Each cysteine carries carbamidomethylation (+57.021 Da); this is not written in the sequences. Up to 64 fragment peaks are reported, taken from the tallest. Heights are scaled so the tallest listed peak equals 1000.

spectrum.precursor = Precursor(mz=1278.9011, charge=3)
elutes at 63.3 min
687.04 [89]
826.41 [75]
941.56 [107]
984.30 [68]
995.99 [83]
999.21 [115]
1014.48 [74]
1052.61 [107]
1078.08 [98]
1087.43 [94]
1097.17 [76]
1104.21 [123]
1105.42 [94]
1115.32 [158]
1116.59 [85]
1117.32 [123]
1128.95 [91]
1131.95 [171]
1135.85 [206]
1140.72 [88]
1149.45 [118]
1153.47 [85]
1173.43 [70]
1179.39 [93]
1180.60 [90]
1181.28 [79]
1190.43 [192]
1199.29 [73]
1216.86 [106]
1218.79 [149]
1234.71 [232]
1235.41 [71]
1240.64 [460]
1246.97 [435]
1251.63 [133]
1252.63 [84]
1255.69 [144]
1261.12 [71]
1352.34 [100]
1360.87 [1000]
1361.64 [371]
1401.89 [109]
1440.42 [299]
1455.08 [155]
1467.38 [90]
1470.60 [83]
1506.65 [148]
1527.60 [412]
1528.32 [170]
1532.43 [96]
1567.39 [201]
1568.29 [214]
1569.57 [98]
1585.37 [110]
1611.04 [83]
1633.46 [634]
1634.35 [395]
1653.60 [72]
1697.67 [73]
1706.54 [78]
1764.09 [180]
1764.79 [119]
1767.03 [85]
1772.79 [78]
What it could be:
1. TSLST(ph)PDFSVPKDWQQELQGAGMFYDNISSDYK	35%
2. TS(ph)LSTPDFSVPKDWQQELQGAGMFYDNISSDYK	20%
3. TSLS(ph)TPDFSVPKDWQQELQGAGMFYDNISSDYK	15%
4. T(ph)SLSTPDFSVPKDWQQELQGAGMFYDNISSDYK	15%
Too few site-determining ions to place the modification firmly.
Protein match: Synaptonemal complex protein 2 (Sycp2, Q9CUU3)
Fragment assignments for the leading candidate: {"826.41": "y7+", "1104.21": "y9+", "1115.32": "b10+", "1149.45": "b21-H3PO4++ or y29+++", "1181.28": "y20-H2O++", "1190.43": "y20++", "1251.63": "y10+", "1252.63": "y10+ iso1", "1360.87": "y23++", "1527.60": "y26++", "1567.39": "y14+", "1568.29": "y14+ iso1", "1569.57": "b28-H3PO4++", "1633.46": "y28++", "1767.03": "y30++"}

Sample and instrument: organism=Mus musculus. Recorded for this sample: run type: fraction series; material: testis; extract: phosphopeptides, SCX-IMAC enrichment; fraction: 5. The protease used was trypsin. Fragmentation was carried out by CID, with LTQ Orbitrap as the instrument. Low-resolution MS/MS; allow 0.5 m/z on fragment masses.